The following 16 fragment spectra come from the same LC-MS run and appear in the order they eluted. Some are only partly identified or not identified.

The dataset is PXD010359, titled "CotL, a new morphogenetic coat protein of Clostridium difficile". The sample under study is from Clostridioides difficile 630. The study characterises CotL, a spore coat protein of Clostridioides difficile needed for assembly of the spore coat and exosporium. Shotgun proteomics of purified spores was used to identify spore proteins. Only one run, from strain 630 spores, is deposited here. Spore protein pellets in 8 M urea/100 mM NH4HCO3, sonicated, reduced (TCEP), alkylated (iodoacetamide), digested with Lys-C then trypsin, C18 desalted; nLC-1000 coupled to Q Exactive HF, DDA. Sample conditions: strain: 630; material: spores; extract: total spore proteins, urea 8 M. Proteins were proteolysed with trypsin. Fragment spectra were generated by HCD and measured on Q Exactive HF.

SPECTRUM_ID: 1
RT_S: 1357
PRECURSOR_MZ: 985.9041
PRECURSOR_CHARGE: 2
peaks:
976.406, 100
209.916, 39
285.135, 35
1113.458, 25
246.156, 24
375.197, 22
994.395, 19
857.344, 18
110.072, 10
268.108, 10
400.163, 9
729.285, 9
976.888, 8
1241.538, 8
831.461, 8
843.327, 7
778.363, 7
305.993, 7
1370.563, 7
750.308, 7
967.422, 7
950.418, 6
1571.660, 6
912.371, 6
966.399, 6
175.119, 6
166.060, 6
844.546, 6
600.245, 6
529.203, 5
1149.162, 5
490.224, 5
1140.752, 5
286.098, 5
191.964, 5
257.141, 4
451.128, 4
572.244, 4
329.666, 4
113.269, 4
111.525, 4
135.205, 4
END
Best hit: FHDEAEQHPEMEDEAR at M+1 (prob. 99%)
Modified residues: none
Calculated mass: 1968.7908 Da
Protein match: Arginine--tRNA ligase (argS, Q189Q7)
Assigned peaks:
110.072,imm(H)
175.119,y1
246.156,y2
257.141,a2
285.135,b2
375.197,y3
400.163,b3
490.224,y4
529.203,b4
572.244,a5
600.245,b5
729.285,b6
750.308,y6
843.327,y14++
857.344,b7
966.399,a8
976.406,y8
976.888,p-NH3++
994.395,b8
1113.458,y9
1241.538,y10
1370.563,y11

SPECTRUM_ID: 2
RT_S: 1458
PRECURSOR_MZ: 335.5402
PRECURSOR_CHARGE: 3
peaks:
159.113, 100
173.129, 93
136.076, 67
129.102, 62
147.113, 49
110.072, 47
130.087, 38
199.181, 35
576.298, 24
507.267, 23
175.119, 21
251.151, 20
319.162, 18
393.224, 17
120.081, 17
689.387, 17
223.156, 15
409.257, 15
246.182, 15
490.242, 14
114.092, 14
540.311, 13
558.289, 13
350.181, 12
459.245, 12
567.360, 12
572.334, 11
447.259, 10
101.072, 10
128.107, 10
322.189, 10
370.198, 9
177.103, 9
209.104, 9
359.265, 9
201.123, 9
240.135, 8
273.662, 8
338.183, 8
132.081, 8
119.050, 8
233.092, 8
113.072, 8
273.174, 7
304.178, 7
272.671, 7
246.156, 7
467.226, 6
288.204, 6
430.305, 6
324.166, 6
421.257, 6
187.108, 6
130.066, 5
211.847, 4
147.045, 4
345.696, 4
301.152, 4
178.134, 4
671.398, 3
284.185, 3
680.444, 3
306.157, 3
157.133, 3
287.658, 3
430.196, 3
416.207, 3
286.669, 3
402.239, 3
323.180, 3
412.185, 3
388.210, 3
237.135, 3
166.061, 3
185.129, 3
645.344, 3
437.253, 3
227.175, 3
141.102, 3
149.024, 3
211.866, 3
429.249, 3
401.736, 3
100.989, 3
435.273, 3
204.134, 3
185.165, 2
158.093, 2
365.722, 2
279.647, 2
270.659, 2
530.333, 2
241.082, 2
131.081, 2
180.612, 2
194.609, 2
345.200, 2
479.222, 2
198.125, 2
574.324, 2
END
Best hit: SVHLHALVK at M+1 (prob. 99%)
Modified residues: none
Calculated mass: 1002.5974 Da
Protein match: DNA-directed RNA polymerase subunit beta' (rpoC, Q18CF3)
Assigned peaks:
110.072,imm(H)
129.102,y1-H2O
130.087,y1-NH3
147.113,y1
159.113,a2
187.108,b2
246.182,y2
273.174,y7+++
284.185,y5++
287.658,b5++
306.157,b3-H2O
322.189,LHA internal
323.180,b6++
324.166,b3
359.265,y3
388.210,HLH internal
409.257,y7++
421.257,HALV internal
429.249,b8++
430.305,y4
435.273,LHAL internal
437.253,b4
459.245,HLHA internal
567.360,y5
645.344,b6
680.444,y6

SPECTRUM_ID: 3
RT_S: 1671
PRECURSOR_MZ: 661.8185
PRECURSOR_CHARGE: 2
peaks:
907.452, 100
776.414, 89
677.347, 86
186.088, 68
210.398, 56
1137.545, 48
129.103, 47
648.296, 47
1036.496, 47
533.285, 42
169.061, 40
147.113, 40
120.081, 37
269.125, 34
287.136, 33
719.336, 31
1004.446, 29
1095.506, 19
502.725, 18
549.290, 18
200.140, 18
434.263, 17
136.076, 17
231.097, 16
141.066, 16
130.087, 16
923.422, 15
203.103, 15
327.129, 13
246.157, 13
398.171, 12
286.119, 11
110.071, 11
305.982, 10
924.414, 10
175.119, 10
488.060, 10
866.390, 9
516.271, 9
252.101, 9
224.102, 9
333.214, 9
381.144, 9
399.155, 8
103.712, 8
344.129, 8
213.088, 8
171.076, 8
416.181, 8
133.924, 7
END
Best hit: ANTQ(deam)MVQDTSVK (prob. 99%)
Modified residues: deamidation on Q4
Calculated mass: 1321.6184 Da
Protein match: Oxidoreductase (CD630_16230, Q186H7)
Assigned peaks:
129.103,y1-H2O
130.087,y1-NH3
147.113,y1
169.061,b2-NH3
186.088,b2
203.103,TQ(deam)-CO internal
213.088,TQ(deam)-H2O internal
231.097,TQ(deam) internal
269.125,b3-H2O
287.136,b3
333.214,y3
398.171,b4-H2O
399.155,b4-NH3
416.181,b4
434.263,y4
549.290,y5
677.347,y6
776.414,y7
907.452,y8
1036.496,y9
1137.545,y10

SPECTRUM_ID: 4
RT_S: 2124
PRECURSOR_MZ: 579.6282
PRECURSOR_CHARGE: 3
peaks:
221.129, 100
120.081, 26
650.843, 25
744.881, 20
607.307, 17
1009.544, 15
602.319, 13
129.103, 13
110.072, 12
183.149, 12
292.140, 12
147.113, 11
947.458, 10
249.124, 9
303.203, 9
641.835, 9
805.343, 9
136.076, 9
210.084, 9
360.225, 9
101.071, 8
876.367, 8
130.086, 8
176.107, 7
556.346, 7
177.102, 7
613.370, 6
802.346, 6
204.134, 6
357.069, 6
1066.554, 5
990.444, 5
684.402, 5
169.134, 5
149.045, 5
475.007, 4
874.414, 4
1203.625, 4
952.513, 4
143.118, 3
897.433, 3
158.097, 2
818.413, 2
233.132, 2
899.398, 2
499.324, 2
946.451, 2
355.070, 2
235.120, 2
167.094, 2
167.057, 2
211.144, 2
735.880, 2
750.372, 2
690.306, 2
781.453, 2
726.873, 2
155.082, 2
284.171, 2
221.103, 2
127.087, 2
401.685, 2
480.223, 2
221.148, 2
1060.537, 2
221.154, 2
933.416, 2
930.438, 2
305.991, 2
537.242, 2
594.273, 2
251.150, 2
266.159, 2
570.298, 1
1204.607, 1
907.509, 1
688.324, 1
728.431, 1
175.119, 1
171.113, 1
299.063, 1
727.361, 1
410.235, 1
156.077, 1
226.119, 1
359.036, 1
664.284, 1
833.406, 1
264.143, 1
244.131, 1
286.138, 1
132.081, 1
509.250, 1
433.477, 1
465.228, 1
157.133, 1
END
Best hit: TFSTPH(cam)GGGGPGAGPVGVK (prob. 65%)
Assigned peaks:
110.072,imm(H)
120.081,imm(F)
127.087,GP-CO internal
129.103,y1-H2O
130.086,y1-NH3
147.113,y1
155.082,GP internal
221.129,a2
226.119,PGA internal
249.124,b2
264.143,PH(cam)-CO internal
286.138,STP internal
292.140,PH(cam) internal
303.203,y3
480.223,STPH(cam) internal
499.324,y5
556.346,y6
602.319,y14++
650.843,y15++
684.402,y8
735.880,y17-H2O++
744.881,y17++
781.453,y9
818.413,y18++
899.398,b9
952.513,y12
1009.544,y13
1203.625,y14

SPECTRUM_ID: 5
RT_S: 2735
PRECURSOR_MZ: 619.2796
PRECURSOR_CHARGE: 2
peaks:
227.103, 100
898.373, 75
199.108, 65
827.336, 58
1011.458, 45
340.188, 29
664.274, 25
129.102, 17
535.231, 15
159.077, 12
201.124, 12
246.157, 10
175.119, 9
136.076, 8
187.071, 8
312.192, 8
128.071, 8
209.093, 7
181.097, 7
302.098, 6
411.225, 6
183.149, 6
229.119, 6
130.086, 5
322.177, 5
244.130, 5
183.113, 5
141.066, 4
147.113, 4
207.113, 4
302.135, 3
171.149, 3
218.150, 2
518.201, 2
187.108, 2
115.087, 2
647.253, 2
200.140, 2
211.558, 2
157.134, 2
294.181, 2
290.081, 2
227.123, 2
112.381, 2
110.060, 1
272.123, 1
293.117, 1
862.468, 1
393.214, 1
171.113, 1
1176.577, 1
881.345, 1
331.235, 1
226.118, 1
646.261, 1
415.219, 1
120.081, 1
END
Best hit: (+26)-EALAYEC(cam)EAR (prob. 80%)
Assigned peaks:
128.071,a1
136.076,imm(Y)
175.119,y1
199.108,a2
209.093,b2-H2O
227.103,b2
246.157,y2
290.081,EC(cam) internal
293.117,YE internal
312.192,a3
322.177,b3-H2O
340.188,b3
393.214,b4-H2O
411.225,b4
518.201,y4-NH3
535.231,y4
646.261,y5-H2O
647.253,y5-NH3
664.274,y5
827.336,y6
881.345,y7-NH3
898.373,y7
1011.458,y8

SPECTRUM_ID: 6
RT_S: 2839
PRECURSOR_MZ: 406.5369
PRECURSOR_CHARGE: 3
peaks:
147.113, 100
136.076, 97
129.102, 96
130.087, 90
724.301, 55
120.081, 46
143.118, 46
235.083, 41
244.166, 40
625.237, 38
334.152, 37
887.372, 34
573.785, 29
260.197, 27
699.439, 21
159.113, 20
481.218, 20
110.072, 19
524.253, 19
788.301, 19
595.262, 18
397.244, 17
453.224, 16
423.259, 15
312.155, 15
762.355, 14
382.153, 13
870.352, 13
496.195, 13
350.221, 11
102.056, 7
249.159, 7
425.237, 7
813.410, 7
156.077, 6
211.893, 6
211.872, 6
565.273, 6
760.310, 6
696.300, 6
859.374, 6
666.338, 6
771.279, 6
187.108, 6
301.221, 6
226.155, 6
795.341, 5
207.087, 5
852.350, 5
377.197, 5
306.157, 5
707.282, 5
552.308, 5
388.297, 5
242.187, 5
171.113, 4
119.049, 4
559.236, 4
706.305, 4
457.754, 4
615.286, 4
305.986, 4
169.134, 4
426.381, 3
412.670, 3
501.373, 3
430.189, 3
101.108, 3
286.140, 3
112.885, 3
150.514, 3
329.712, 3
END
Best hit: AVD(-h2o)HFNEYIK (prob. 80%)
Assigned peaks:
101.108,imm(K)
102.056,imm(E)
110.072,imm(H)
120.081,imm(F)
129.102,y1-H2O
130.087,y1-NH3
136.076,imm(Y)
143.118,a2
147.113,y1
171.113,b2
207.087,D(-h2o)H-CO internal
235.083,D(-h2o)H internal
242.187,y2-H2O
260.197,y2
334.152,VD(-h2o)H internal
382.153,D(-h2o)HF internal
423.259,y3
481.218,VD(-h2o)HF internal
496.195,D(-h2o)HFN internal
524.253,y8++
552.308,y4
565.273,y9-NH3++
573.785,y9++
666.338,y5
795.341,b7
813.410,y6

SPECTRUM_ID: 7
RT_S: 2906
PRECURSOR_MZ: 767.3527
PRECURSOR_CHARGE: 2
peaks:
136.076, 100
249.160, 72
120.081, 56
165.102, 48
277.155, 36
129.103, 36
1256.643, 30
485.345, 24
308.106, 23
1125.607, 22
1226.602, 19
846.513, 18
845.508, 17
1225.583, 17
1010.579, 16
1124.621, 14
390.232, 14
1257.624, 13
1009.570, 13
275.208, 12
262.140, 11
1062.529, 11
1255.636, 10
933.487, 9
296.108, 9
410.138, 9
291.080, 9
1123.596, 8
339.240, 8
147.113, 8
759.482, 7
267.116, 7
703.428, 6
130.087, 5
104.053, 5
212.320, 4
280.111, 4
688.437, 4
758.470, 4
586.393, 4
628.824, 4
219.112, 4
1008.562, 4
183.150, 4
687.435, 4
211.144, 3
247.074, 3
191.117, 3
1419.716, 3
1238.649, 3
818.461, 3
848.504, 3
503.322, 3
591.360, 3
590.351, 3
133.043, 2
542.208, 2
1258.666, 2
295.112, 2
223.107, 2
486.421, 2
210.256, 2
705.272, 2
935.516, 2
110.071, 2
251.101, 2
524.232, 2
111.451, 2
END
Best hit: FC(cam)YEDDLSIKDK at M+1 (prob. 99%)
Modified residues: carbamidomethylation on C2
Calculated mass: 1531.6865 Da
Protein match: Formate--tetrahydrofolate ligase (fhs, Q189R2)
Assigned peaks:
120.081,imm(F)
129.103,y1-H2O
130.087,y1-NH3
133.043,imm(C(cam))
136.076,imm(Y)
147.113,y1
262.140,y2
280.111,a2
308.106,b2
390.232,y3
503.322,y4
590.351,y5
703.428,y6
818.461,y7
933.487,y8
1062.529,y9
1225.583,y10

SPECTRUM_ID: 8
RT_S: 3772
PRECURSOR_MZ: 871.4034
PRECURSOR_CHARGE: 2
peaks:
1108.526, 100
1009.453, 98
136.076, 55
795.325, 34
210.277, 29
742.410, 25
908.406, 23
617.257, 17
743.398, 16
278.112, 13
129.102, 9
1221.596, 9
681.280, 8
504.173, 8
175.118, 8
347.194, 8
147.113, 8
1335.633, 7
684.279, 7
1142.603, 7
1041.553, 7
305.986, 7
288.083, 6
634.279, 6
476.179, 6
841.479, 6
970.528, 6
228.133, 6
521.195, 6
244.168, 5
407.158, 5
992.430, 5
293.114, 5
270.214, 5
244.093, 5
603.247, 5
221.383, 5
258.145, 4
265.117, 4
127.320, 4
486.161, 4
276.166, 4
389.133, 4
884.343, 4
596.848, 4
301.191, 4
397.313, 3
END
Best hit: GGYENIVTLNNC(cam)MTR (prob. 99%)
Modified residues: carbamidomethylation on C12
Calculated mass: 1740.7923 Da
Protein match: PTS system, glucose-like IIBC component (CD630_30890, Q184S5)
Assigned peaks:
136.076,imm(Y)
175.118,y1
228.133,NI internal
244.093,EN internal
265.117,YE-CO internal
276.166,y2
278.112,b3
293.114,YE internal
407.158,b4
504.173,b5-NH3
521.195,b5
617.257,b6-NH3
634.279,b6
681.280,y5
795.325,y6
908.406,y7
992.430,y8-NH3
1009.453,y8
1108.526,y9
1221.596,y10
1335.633,y11

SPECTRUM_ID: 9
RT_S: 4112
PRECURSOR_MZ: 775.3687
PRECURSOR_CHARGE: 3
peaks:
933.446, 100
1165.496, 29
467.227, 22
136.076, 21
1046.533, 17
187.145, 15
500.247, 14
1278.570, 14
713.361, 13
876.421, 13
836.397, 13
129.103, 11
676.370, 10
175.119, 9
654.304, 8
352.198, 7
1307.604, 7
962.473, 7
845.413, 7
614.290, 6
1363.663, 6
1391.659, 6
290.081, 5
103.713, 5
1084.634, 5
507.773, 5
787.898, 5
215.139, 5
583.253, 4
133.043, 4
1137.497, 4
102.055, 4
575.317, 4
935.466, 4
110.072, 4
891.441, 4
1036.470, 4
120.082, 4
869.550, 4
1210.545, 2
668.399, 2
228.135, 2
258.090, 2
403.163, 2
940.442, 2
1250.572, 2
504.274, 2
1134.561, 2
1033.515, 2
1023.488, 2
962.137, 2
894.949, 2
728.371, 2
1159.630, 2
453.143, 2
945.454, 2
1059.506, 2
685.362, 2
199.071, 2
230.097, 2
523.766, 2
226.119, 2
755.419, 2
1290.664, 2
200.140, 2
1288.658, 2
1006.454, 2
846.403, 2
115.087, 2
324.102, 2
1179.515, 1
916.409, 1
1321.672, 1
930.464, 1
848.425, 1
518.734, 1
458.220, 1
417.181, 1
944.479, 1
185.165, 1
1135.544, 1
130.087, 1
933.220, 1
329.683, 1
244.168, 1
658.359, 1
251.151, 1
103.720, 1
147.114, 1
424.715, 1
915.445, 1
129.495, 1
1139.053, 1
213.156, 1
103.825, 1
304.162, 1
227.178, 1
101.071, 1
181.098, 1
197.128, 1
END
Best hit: VREN(deam)NVYC(cam)EILPC(cam)TASIER (prob. 90%); else VRENN(deam)VYC(cam)EILPC(cam)TASIER (prob. 5%)
Modified residues: deamidation on N4, carbamidomethylation on C8 and carbamidomethylation on C13
Calculated mass: 2323.0937 Da
Protein match: GMP synthase [glutamine-hydrolyzing] (guaA, Q18CT8)
Assigned peaks for the leading candidate:
102.055,imm(E)
133.043,imm(C(cam))
136.076,imm(Y)
175.119,y1
227.178,IL internal
230.097,PC(cam)-CO internal
258.090,PC(cam) internal
290.081,C(cam)E internal
304.162,y2
324.102,YC(cam) internal
329.683,y6-H2O++
403.163,C(cam)EI internal
453.143,YC(cam)E internal
458.220,y8-H2O++
467.227,y8++
500.247,b4
504.274,y4
518.734,b8++
523.766,y9++
575.317,y5
583.253,b9++
614.290,b5
658.359,y6-H2O
676.370,y6
685.362,a6
713.361,b6
836.397,y7
848.425,a7
876.421,b7
915.445,y8-H2O
916.409,y8-NH3
933.446,y8
1046.533,y9
1137.497,a9
1159.630,y10
1165.496,b9
1278.570,b10
1288.658,y11
1363.663,a11
1391.659,b11

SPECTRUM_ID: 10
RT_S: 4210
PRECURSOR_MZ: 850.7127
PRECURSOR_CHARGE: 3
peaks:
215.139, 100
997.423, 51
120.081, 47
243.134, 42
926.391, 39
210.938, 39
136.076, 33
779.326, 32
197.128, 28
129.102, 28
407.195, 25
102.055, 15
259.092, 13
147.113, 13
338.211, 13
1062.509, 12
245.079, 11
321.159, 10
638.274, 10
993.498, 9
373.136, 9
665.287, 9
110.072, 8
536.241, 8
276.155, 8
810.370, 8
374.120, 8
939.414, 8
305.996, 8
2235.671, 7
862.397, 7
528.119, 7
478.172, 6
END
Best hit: EILEEEHLSVDEEAFNEEMEK at M+1 (prob. 99%)
Modified residues: none
Calculated mass: 2548.1163 Da
Protein match: Alanine--tRNA ligase (alaS, Q18BE7)
Assigned peaks:
102.055,a1
110.072,imm(H)
120.081,imm(F)
129.102,y1-H2O
147.113,y1
215.139,a2
243.134,b2
245.079,DE internal
259.092,EE internal
276.155,y2
338.211,b3-H2O
373.136,NEE internal
374.120,DEE internal
407.195,y3
536.241,y4
665.287,y5
779.326,y6
862.397,b7-H2O
926.391,y7
993.498,b8
997.423,y8
1062.509,b9-H2O

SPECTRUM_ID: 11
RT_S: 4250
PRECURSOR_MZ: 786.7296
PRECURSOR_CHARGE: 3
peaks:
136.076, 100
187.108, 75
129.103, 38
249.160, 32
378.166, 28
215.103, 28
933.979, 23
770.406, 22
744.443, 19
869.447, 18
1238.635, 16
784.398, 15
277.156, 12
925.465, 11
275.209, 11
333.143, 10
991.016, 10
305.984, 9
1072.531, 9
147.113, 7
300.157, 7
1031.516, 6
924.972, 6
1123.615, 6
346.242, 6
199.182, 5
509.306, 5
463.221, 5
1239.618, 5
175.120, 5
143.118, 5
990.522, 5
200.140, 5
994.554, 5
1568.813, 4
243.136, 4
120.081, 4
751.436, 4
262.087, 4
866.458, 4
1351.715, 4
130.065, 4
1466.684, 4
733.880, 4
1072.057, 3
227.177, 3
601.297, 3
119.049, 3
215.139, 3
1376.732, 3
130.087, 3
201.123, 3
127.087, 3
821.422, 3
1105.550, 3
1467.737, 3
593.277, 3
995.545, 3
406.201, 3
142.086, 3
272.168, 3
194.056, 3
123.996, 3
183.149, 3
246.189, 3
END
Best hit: DVYLEGITDIDEKDIEYAKK at M+1 (prob. 99%)
Modified residues: none
Calculated mass: 2356.1686 Da
Protein match: Homoserine dehydrogenase (hom2, Q186D4)
Assigned peaks:
129.103,y1-H2O
130.087,y1-NH3
136.076,imm(Y)
147.113,y1
187.108,a2
200.140,AK internal
215.103,b2
215.139,IT internal
243.136,LE internal
249.160,YL-CO internal
275.209,y2
277.156,YL internal
300.157,LEG internal
346.242,y3
378.166,b3
406.201,YLE internal
463.221,YLEG internal
509.306,y4
733.880,y12++
751.436,y6
784.398,y13++
866.458,y7
869.447,y15++
924.972,y16-H2O++
925.465,y16-NH3++
933.979,y16++
990.522,y17++
991.016,y17++ iso1
994.554,y8
1072.057,y18++
1123.615,y9
1238.635,y10
1351.715,y11

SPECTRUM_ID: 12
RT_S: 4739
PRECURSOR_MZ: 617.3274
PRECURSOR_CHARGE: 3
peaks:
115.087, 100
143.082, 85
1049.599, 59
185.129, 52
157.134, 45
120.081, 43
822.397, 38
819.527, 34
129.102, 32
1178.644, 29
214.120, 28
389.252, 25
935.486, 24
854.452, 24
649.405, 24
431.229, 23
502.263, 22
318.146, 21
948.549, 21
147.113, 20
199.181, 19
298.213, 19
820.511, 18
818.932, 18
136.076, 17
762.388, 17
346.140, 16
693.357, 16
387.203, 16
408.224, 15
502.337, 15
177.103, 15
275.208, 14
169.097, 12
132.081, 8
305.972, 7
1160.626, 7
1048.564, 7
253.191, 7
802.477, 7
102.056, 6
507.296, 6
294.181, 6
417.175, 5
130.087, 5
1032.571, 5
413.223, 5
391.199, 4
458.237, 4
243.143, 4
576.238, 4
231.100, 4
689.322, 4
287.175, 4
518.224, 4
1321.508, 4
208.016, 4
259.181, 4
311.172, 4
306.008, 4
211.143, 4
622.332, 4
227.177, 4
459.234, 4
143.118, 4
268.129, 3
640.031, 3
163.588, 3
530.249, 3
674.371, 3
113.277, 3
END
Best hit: AAALD(-h2o)TFETEGLFLNKK (prob. 75%); else AAALDT(-h2o)FETEGLFLNKK (prob. 10%)
Assigned peaks for the leading candidate:
102.056,imm(E)
115.087,a2
120.081,imm(F)
129.102,y1-H2O
130.087,y1-NH3
143.082,b2
147.113,y1
157.134,AL-CO internal
185.129,AL internal
214.120,b3
231.100,ET internal
243.143,NK internal
275.208,y2
346.140,D(-h2o)TF internal
389.252,y3
502.337,y4
649.405,y5
762.388,y13++
802.477,y7-NH3
818.932,y14++
854.452,y15++
948.549,y8
1032.571,y9-NH3
1049.599,y9
1160.626,y10-H2O
1178.644,y10

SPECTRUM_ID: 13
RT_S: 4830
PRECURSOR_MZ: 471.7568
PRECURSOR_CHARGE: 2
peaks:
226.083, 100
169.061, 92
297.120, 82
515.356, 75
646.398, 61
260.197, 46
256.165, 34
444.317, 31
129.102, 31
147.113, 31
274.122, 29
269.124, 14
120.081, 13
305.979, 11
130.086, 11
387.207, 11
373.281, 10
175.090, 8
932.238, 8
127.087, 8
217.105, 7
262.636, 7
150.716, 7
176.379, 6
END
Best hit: AN(-nh3)GAMAALLK (prob. 75%)
Assigned peaks:
129.102,y1-H2O
130.086,y1-NH3
147.113,y1
169.061,b2
226.083,b3
256.165,AAL internal
260.197,y2
269.124,a4
274.122,AMA internal
297.120,b4
373.281,y3
387.207,MAAL internal
444.317,y4
515.356,y5
646.398,y6

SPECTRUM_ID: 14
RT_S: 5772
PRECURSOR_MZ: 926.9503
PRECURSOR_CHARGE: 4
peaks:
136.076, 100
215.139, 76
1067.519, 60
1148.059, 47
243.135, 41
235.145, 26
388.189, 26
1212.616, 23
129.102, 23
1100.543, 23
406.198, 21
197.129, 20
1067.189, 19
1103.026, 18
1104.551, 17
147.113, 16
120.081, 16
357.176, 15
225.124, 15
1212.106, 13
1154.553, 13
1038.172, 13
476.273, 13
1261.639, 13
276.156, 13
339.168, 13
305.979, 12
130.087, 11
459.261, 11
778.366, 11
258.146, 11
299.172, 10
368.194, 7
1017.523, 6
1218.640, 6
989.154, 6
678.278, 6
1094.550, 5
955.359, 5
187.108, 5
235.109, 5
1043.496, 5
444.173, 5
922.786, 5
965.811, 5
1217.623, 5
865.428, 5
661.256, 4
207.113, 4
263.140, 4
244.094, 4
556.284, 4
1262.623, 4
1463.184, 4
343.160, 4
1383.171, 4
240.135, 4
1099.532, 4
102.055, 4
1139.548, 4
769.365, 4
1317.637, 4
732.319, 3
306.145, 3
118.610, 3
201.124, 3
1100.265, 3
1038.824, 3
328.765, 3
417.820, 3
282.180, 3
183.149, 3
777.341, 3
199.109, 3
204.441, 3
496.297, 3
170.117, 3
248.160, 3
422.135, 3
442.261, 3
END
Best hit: ELYVSFAENEVKPLATELDEEERFPYETVEK at M+1 (prob. 85%); else ELYVSFAEN(deam)EVKPLATELDEEERFPYETVEK (prob. 15%)
Modified residues: none
Calculated mass: 3702.7829 Da
Protein match: Butyryl-CoA dehydrogenase (bcd2, Q18AQ1)
Assigned peaks for the leading candidate:
102.055,a1
120.081,imm(F)
129.102,y1-H2O
130.087,y1-NH3
136.076,imm(Y)
147.113,y1
187.108,VS internal
201.124,TV internal
207.113,SF-CO internal
215.139,a2
225.124,b2-H2O
235.109,SF internal
235.145,YV-CO internal
243.135,b2
244.094,EN internal
258.146,y2-H2O
263.140,YV internal
276.156,y2
282.180,PLA internal
306.145,SFA internal
343.160,NEV internal
388.189,b3-H2O
406.198,b3
444.173,AENE internal
476.273,y4
769.365,y12-H2O++
778.366,y12++
865.428,y7
989.154,y25+++
1017.523,b18++
1038.172,y26+++
1067.189,y27+++
1067.519,y27+++ iso1
1099.532,y18++
1139.548,b20++
1148.059,y19++
1154.553,y29+++
1212.106,y20++
1212.616,y20++ iso1
1261.639,y21++
1317.637,y22-NH3++
1383.171,y23++

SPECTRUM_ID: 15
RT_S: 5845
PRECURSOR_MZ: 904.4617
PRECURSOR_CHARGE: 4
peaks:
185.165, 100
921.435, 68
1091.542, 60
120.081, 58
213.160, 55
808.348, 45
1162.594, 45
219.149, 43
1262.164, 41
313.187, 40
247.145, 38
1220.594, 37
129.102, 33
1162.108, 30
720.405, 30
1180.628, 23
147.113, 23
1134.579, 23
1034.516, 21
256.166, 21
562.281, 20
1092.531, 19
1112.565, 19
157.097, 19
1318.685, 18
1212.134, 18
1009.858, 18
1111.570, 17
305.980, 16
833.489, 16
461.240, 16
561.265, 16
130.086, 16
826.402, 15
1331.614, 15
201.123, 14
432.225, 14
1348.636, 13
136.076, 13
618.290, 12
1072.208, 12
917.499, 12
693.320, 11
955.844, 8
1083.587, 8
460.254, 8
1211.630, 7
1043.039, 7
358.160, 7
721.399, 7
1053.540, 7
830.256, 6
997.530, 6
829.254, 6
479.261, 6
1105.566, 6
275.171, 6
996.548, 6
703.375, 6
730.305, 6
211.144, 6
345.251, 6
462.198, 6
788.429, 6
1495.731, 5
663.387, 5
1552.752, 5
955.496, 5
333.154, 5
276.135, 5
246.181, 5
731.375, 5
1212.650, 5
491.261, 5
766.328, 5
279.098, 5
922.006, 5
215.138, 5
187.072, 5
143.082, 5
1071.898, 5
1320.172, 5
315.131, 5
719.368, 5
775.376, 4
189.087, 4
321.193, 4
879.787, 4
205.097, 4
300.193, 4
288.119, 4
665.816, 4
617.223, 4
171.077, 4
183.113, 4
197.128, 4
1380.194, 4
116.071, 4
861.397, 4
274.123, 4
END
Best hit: VLSTGEYDLITVTHNETSTGIRNPIEEIGEVVK at M+1 (prob. 85%)
Modified residues: none
Calculated mass: 3612.8523 Da
Protein match: Serine-pyruvate aminotransferase (CD630_09940, Q18AJ4)
Assigned peaks:
129.102,y1-H2O
130.086,y1-NH3
136.076,imm(Y)
147.113,y1
185.165,a2
213.160,b2
246.181,y2
288.119,TGE internal
300.193,b3
345.251,y3
955.496,y26+++
1009.858,y27+++
1034.516,y19-NH3++
1043.039,y19++
1071.898,y29+++
1091.542,b10
1105.566,y30+++
1111.570,y20++
1134.579,y31+++
1162.108,y21++
1211.630,y22++
1212.134,y22++ iso1
1262.164,y23++
1318.685,y24++

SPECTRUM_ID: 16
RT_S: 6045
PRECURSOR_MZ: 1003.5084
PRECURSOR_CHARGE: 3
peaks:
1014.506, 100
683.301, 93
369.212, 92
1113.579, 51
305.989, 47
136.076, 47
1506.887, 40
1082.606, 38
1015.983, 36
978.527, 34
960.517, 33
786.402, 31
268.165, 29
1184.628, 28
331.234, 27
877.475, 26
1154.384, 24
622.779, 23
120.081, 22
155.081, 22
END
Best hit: FPGLISYVTPPGGGTTDYAVDIYYEALK at M+1 (prob. 90%)
Modified residues: none
Calculated mass: 3006.4903 Da
Protein match: L-threonine 3-dehydrogenase (CD630_17920, Q187A2)
Assigned peaks:
120.081,imm(F)
136.076,imm(Y)
155.081,PG internal
268.165,PGL internal
331.234,y3
786.402,y6
877.475,b8
960.517,b9-H2O
978.527,b9
1014.506,y8
1113.579,y9
1184.628,y10